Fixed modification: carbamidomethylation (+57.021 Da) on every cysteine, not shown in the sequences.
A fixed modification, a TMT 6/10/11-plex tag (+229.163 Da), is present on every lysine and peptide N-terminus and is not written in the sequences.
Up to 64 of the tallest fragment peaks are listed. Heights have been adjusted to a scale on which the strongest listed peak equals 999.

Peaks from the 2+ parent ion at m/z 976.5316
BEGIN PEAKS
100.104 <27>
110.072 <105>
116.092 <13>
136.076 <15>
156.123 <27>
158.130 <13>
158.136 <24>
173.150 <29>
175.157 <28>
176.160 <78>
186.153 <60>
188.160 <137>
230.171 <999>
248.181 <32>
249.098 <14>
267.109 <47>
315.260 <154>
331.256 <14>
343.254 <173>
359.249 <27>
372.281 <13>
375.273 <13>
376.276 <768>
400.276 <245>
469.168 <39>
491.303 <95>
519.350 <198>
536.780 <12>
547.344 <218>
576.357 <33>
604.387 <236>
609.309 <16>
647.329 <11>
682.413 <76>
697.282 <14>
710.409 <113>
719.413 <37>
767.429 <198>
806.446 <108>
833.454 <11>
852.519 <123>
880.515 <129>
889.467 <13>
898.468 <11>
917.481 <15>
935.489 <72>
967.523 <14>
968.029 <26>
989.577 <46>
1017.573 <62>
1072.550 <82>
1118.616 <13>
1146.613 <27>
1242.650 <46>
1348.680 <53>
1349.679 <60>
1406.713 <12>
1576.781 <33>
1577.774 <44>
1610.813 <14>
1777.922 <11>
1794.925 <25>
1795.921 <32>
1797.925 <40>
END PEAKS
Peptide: LGFYGLHESDLDK (99%)
Modifications: only the fixed ones
Molecular formula: C84[13C]8H140N18[15N]2O26
Mass error: +1.5 ppm
Bond coverage: 12 of 12
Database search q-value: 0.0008
Protein match: 2-oxoglutarate dehydrogenase complex component E1 (Ogdh, Q60597)
Neutral mass: 1951.049 Da
Peak assignments: 110.07 -> imm. H, 136.08 -> imm. Y, 230.17 -> whole tag, 249.10 -> int(HE-H2O), 267.11 -> int(HE), 315.26 -> a1+, 343.25 -> b1+, 359.25 -> y1-NH3+, 372.28 -> a2+, 376.28 -> y1+, 400.28 -> b2+, 469.17 -> int(HESD), 491.30 -> y2+, 519.35 -> a3+, 536.78 -> y7++, 547.34 -> b3+, 604.39 -> y3+, 682.41 -> a4+, 710.41 -> b4+, 719.41 -> y4+, 767.43 -> b5+, 806.45 -> y5+, 852.52 -> a6+, 880.52 -> b6+, 917.48 -> y6-H2O+, 935.49 -> y6+, 967.52 -> precursor-H2O++, 968.03 -> precursor-H2O++ isotope, 989.58 -> a7+, 1017.57 -> b7+, 1072.55 -> y7+, 1118.62 -> a8+, 1146.61 -> b8+, 1242.65 -> y9+, 1348.68 -> b10+, 1349.68 -> b10+ isotope, 1576.78 -> b12+, 1577.77 -> b12+ isotope

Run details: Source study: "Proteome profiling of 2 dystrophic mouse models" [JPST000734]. The biological material was derived from Mus musculus. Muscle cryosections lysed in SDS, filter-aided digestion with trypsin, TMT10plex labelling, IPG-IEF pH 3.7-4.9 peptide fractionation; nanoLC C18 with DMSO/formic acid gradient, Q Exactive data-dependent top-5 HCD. Sample details: strain: C57BL/6 background; material: tibialis anterior muscle; health: mixed: healthy and Duchenne muscular dystrophy models; time: 16 weeks of age; multiplexed genotypes: wild type, mdx, mdx52 (3 mice each); fraction: IEF fraction 59. The proteins underwent trypsin digestion. Spectra were recorded on Q Exactive using HCD fragmentation.